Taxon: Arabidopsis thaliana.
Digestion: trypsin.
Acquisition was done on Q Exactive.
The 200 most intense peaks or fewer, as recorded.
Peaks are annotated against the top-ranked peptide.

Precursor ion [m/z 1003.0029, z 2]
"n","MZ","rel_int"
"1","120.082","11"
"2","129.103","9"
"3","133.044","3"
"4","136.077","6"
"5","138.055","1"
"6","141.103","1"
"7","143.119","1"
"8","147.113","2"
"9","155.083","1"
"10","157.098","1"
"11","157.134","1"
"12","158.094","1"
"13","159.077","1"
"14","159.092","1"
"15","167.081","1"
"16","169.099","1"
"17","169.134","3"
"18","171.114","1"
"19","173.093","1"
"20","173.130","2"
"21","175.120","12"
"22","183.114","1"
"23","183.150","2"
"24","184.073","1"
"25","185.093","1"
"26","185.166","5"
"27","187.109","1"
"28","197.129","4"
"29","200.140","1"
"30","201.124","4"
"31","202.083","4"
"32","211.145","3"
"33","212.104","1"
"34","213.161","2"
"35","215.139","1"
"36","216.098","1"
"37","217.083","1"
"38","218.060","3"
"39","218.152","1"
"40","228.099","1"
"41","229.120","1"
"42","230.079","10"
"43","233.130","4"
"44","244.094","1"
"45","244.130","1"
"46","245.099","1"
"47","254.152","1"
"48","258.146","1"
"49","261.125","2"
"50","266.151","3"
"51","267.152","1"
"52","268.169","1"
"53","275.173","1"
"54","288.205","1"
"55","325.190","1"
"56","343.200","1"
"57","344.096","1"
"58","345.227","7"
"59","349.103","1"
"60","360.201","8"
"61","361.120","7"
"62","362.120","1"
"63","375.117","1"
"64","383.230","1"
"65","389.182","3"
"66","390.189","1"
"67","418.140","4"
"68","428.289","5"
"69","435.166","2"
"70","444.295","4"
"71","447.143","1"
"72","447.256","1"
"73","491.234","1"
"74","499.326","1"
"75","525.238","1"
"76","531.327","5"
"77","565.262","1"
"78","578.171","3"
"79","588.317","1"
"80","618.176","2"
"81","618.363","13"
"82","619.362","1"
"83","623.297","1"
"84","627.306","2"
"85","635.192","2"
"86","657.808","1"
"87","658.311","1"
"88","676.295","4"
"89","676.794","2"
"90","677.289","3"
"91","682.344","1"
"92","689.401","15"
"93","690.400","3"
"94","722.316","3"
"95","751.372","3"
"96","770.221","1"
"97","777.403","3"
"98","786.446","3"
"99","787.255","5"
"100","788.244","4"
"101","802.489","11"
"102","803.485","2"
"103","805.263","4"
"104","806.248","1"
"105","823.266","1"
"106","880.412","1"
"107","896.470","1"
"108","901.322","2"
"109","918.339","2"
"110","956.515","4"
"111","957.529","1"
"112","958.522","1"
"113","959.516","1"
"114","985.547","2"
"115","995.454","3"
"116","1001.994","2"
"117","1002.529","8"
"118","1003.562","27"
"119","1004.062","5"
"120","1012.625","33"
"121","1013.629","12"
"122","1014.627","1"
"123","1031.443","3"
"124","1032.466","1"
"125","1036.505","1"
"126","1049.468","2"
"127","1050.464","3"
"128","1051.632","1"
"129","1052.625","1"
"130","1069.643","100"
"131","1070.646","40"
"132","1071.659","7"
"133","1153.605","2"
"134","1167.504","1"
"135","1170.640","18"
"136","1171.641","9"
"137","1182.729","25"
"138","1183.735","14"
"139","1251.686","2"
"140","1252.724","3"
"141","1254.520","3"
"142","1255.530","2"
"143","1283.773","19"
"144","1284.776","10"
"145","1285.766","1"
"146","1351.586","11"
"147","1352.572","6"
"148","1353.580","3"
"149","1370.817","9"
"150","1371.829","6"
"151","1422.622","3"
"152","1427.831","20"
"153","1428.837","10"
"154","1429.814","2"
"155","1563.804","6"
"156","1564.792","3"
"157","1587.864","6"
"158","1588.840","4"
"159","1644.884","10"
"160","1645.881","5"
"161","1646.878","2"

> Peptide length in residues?
The peptide is 20 residues long.

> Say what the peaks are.
175.120 y1 +R, 288.205 y2 +I, 345.227 y3 +G, 444.295 y4 +V, 531.327 y5 +S, 618.363 y6 +S, 689.401 y7 +A, 802.489 y8 +L, 1012.625 y10 +PI, 1069.643 y11 +G, 1182.729 y12 +I, 1283.773 y13 +T, 1370.817 y14 +S, 1427.831 y15 +G, 1587.864 y16 +C(cam), 1644.884 y17 +G, 230.079 b2 +ND, 361.120 b3 +M, 418.140 b4 +G, 578.171 b5 +C(cam), 635.192 b6 +G, 823.266 b8 +ST, 158.094 y1-NH3, 1051.632 y11-H2O, 1052.625 y11-NH3, 344.096 b3-NH3, 618.176 b6-NH3, 805.263 b8-H2O, 806.248 b8-NH3, 918.339 b9-H2O, 202.083 a2, 129.103 int(VG-CO), 143.119 int(IG-CO), 155.083 int(GP), 157.098 int(VG), 159.077 int(AS), 169.099 int(SV-H2O), 171.114 int(IG), 183.150 int(PI-CO), 187.109 int(SV), 197.129 int(TI-H2O), 211.145 int(PI), 215.139 int(TI), 218.060 int(GC(cam)), 244.130 int(SVG), 268.169 int(IGP), 349.103 int(MGC(cam)), 133.044 C(cam) immonium, 362.120 b3 iso1, 619.362 y6 iso1, 690.400 y7 iso1, 803.485 y8 iso1, 1013.629 y10 iso1, 1014.627 y10 iso2, 1070.646 y11 iso1, 1183.735 y12 iso1, 1284.776 y13 iso1, 1371.829 y14 iso1, 1428.837 y15 iso1, 1645.881 y17 iso1, 1646.878 y17 iso2

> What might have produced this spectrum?
NDMGC(cam)GSTIGPILASSVGIR
ID confidence: 0.99